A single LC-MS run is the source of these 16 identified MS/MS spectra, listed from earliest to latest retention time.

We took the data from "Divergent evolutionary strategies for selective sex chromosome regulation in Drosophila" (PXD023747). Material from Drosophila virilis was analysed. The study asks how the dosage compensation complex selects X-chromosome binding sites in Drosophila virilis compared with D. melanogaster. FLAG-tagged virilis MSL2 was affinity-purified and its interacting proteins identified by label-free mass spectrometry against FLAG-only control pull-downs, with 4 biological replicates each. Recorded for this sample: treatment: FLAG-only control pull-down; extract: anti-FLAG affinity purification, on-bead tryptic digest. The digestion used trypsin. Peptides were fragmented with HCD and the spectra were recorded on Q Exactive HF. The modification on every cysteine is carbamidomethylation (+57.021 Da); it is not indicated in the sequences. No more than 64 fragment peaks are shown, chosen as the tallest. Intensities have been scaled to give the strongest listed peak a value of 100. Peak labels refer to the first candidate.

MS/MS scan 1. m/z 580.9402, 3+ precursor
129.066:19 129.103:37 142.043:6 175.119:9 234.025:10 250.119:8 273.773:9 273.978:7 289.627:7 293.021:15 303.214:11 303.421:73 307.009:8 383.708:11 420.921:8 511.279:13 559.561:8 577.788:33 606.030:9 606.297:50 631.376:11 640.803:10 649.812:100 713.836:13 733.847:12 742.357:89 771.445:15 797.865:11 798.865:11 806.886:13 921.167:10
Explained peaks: 175.12 is y1 +R, 383.71 is y7^2+, 577.79 is y11^2+, 606.30 is y12^2+ +G, 649.81 is y13^2+ +S, 713.84 is y14^2+ +Q, 742.36 is y15^2+ +G, 806.89 is y16^2+ +E, 129.07 is b2 +GA, 640.80 is y13-H2O^2+, 733.85 is y15-NH3^2+, 797.87 is y16-H2O^2+
Potential peptides:
#1 GAEGQSGGTTESRPHGGR, probable

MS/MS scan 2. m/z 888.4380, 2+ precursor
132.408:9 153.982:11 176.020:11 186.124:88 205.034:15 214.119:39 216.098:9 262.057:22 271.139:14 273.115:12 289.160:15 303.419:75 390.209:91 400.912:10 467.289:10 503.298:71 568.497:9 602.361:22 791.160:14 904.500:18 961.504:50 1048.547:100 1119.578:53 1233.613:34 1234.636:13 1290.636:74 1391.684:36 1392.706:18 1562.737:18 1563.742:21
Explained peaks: 289.16 is y2 +NR, 390.21 is y3 +T, 503.30 is y4 +I, 602.36 is y5 +V, 904.50 is y8 +SNT, 961.50 is y9 +G, 1048.55 is y10 +S, 1119.58 is y11 +A, 1233.61 is y12 +N, 1290.64 is y13 +G, 1391.68 is y14 +T, 1562.74 is y16 +GN, 214.12 is b2 +NV, 271.14 is b3 +G, 186.12 is a2, 216.10 is internal-NT, 1563.74 is y16 isotope
Potential peptides:
#1 NVGNTGNASGSNTVITNR, confident

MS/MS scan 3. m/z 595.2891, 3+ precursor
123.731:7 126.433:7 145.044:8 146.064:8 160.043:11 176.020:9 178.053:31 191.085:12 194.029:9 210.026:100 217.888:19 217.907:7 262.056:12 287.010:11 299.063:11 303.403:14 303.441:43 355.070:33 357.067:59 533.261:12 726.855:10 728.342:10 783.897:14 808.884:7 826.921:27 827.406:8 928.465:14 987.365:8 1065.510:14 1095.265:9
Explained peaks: 728.34 is y6, 928.47 is y8 +SL, 1065.51 is y9 +H, 533.26 is y9^2+, 726.86 is y13^2+, 826.92 is y15^2+ +SL, 191.09 is a2
Potential peptides:
#1 MSLNSSVHSLSNSHQR, probable

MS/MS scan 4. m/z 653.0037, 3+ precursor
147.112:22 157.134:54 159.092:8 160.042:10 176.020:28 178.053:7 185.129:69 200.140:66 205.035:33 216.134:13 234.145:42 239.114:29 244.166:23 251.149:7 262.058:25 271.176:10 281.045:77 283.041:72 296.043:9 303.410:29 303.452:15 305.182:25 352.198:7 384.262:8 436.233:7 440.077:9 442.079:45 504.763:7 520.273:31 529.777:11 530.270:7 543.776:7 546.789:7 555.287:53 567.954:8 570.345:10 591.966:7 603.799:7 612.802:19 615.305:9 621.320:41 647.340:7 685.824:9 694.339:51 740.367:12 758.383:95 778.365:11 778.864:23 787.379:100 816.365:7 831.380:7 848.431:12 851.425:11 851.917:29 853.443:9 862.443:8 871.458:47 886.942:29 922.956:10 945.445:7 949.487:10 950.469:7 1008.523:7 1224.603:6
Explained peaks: 147.11 is y1 +K, 234.15 is y2 +S, 305.18 is y3 +A, 520.27 is y5 +SQ, 621.32 is y6 +T, 758.38 is y7 +H, 871.46 is y8 +L, 436.23 is y8^2+, 1008.52 is y9 +H, 504.76 is y9^2+, 555.29 is y10^2+ +T, 1224.60 is y11 +D, 612.80 is y11^2+, 694.34 is y12^2+ +Y, 787.38 is y13^2+ +W, 851.43 is y14^2+ +K, 567.95 is y14^3+, 886.94 is y15^2+ +A, 615.31 is y16^3+ +A, 185.13 is b2 +LA, 384.26 is b4 +AK, 570.35 is b5 +W, 848.43 is b7 +YD, 949.49 is b8 +T, 543.78 is b9^2+ +H, 862.44 is b15^2+, 216.13 is y2-H2O, 740.37 is y7-H2O, 853.44 is y8-H2O, 603.80 is y11-H2O^2+, 685.82 is y12-NH3^2+, 778.37 is y13-H2O^2+, 778.86 is y13-NH3^2+, 157.13 is a2, 200.14 is internal-AK, 239.11 is internal-TH, 251.15 is internal-HL, 271.18 is internal-AAK, 352.20 is internal-THL, 159.09 is Imm-W
Potential peptides:
#1 LAAKWYDTHLHTSQASK, confident

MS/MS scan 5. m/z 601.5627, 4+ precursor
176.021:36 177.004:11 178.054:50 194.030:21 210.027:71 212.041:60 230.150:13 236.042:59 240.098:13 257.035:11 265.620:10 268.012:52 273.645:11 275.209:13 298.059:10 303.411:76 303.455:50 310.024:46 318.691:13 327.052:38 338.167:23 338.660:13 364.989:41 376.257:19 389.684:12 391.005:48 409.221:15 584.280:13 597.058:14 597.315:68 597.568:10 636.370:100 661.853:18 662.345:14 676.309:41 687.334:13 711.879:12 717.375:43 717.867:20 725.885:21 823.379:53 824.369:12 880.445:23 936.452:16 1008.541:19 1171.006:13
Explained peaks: 275.21 is y2 +KK, 376.26 is y3 +T, 636.37 is y5 +PY, 318.69 is y5^2+, 880.45 is y7 +ED, 1008.54 is y8 +K, 661.85 is y11^2+ +SNI, 725.89 is y12^2+ +Q, 717.38 is y12-NH3^2+, 240.10 is b2-NH3, 409.22 is b4-H2O, 273.65 is b5-H2O^2+, 676.31 is b6-NH3, 338.17 is b6-H2O^2+, 338.66 is b6-NH3^2+, 823.38 is b7-NH3, 597.06 is parent-H2O^4+, 597.32 is parent-NH3^4+, 597.57 is parent-NH3^4+ isotope
Potential peptides:
#1 QQGLHEFIQSNIKEDPYTKK, probable

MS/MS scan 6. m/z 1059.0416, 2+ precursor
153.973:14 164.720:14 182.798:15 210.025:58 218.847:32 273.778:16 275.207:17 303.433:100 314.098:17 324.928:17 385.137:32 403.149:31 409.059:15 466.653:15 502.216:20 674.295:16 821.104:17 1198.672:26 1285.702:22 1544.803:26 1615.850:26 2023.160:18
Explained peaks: 275.21 is y2 +KK, 1198.67 is y12, 1285.70 is y13 +S, 1544.80 is y16 +TSA, 1615.85 is y17 +A, 403.15 is b4, 502.22 is b5 +V, 674.30 is b7 +AT, 314.10 is b3-H2O, 385.14 is b4-H2O
Potential peptides:
#1 (ac)-SDSAVATSASPVIAQAASGEKK, probable

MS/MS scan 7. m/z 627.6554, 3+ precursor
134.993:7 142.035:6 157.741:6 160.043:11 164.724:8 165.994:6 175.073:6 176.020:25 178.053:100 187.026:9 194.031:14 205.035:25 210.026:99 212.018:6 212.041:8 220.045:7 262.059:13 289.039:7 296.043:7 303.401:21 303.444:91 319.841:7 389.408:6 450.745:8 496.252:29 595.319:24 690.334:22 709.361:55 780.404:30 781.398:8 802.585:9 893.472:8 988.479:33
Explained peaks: 496.25 is y4, 595.32 is y5 +V, 709.36 is y6 +N, 780.40 is y7 +A, 893.47 is y8 +L, 690.33 is b6, 988.48 is b9 +PSN
Potential peptides:
#1 KPFSTEPSNLANVSSFR, probable

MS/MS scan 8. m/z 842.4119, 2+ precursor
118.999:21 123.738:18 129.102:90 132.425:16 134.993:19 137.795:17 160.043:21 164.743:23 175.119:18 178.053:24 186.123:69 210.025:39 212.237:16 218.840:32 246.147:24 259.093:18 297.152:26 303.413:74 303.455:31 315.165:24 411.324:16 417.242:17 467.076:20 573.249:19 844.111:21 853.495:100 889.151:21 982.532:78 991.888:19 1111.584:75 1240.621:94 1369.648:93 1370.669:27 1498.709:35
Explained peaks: 175.12 is y1 +R, 853.50 is y7, 982.53 is y8 +E, 1111.58 is y9 +E, 1240.62 is y10 +E, 1369.65 is y11 +E, 1498.71 is y12 +E, 186.12 is b2 +GK, 315.17 is b3 +E, 573.25 is b5 +EE, 297.15 is b3-H2O, 259.09 is internal-EE
Potential peptides:
#1 GKEEEEEGYVLFVR, confident

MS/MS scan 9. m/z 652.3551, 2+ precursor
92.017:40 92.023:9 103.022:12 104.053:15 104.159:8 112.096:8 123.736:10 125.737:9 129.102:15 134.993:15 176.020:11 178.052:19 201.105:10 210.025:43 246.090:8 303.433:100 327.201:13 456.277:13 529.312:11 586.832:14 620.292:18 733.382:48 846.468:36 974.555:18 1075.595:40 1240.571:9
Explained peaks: 620.29 is y4, 733.38 is y5 +L, 846.47 is y6 +L, 974.56 is y7 +K, 1075.60 is y8 +T, 586.83 is y9^2+ +P, 529.31 is y8-H2O^2+, 201.11 is a2, 327.20 is internal-PTK, 104.05 is Imm-M
Potential peptides:
#1 MPTKLLWMQR, confident

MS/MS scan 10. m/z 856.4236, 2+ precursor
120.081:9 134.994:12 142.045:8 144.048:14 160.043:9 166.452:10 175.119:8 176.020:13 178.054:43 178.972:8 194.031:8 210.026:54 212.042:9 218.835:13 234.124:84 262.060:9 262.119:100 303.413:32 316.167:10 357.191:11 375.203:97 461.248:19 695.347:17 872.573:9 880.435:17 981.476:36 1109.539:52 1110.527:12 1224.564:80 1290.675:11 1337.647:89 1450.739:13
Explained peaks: 175.12 is y1 +R, 461.25 is y4 +SAQ, 695.35 is y6 +YA, 880.44 is y8 +NA, 981.48 is y9 +T, 1109.54 is y10 +Q, 1224.56 is y11 +D, 1337.65 is y12 +L, 1450.74 is y13 +I, 262.12 is b2 +NF, 375.20 is b3 +I, 357.19 is b3-H2O, 234.12 is a2, 120.08 is Imm-F
Potential peptides:
#1 NFILDQTNAYASAQR, confident

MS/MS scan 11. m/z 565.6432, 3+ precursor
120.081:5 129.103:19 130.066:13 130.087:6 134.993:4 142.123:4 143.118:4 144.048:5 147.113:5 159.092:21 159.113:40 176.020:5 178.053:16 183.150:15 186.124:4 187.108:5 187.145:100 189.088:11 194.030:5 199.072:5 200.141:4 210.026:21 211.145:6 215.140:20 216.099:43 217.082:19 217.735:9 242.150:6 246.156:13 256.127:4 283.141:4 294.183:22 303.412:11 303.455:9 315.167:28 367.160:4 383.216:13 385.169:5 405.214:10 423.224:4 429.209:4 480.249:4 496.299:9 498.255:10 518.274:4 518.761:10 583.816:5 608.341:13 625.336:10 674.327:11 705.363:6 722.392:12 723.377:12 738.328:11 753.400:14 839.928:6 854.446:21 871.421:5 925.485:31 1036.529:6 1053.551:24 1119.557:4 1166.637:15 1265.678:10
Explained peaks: 246.16 is y2 +AR, 383.22 is y3 +H, 496.30 is y4 +L, 625.34 is y5 +E, 753.40 is y6 +Q, 854.45 is y7 +T, 925.49 is y8 +A, 1053.55 is y9 +Q, 1166.64 is y10 +L, 583.82 is y10^2+, 1265.68 is y11 +V, 215.14 is b2 +TL, 1036.53 is y9-NH3, 518.27 is y9-H2O^2+, 518.76 is y9-NH3^2+, 187.15 is a2, 315.17 is internal-SQV, 429.21 is internal-QATQ
Potential peptides:
#1 TLSQVLQATQELHAR, confident

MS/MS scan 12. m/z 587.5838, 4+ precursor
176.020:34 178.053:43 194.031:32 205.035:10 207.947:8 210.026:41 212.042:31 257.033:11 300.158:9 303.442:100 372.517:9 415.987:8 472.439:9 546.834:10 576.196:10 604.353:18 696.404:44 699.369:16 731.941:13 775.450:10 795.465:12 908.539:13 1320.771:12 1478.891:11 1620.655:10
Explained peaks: 696.40 is y5, 795.47 is y6 +V, 908.54 is y7 +L, 546.83 is y9^2+ +AI, 604.35 is y10^2+ +D, 1320.77 is y11 +L, 731.94 is y13^2+ +AA, 775.45 is y14^2+ +S, 699.37 is b7, 300.16 is internal-ALD
Potential peptides:
#1 KALSSPDVSAALDAILVQHQKR, probable

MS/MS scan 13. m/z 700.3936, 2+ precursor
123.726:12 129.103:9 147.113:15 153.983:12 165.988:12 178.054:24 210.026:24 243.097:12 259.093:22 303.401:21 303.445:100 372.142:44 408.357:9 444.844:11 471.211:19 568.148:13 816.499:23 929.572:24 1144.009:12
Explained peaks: 147.11 is y1 +K, 816.50 is y8, 929.57 is y9 +I, 243.10 is b2 +(ac)-AE, 372.14 is b3 +E, 471.21 is b4 +V, 129.10 is y1-H2O
Potential peptides:
#1 (ac)-AEEVIGSVKNAIK, probable

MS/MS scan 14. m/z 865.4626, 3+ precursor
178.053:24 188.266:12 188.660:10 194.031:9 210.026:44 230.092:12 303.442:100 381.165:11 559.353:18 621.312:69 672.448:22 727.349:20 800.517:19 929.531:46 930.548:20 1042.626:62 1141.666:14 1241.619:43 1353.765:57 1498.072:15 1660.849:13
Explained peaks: 559.35 is y5, 672.45 is y6 +L, 929.53 is y8 +EQ, 1042.63 is y9 +L, 1353.77 is y12 +PDV, 1241.62 is b11, 621.31 is b11^2+, 727.35 is b13^2+ +PD
Potential peptides:
#1 SATRKPDQLEDPDVLEQLTLLGR, probable

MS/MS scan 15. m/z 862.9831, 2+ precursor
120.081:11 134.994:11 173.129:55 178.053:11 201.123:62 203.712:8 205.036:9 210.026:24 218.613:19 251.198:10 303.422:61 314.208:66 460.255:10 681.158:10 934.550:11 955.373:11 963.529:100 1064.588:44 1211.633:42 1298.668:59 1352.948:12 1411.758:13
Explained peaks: 963.53 is y8, 1064.59 is y9 +T, 1211.63 is y10 +F, 1298.67 is y11 +S, 1411.76 is y12 +L, 201.12 is b2 +SL, 314.21 is b3 +L, 173.13 is a2, 120.08 is Imm-F
Potential peptides:
#1 SLLLSFTPNYTLVTR, probable

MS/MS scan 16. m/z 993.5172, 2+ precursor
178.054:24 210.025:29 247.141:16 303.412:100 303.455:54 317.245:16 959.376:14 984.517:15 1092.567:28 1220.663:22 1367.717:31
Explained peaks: 1092.57 is y9, 1220.66 is y10 +K, 1367.72 is y11 +F, 247.14 is b2 +FV, 984.52 is parent-H2O^2+
Potential peptides:
#1 FVSDGIFKAELNEFLTR, probable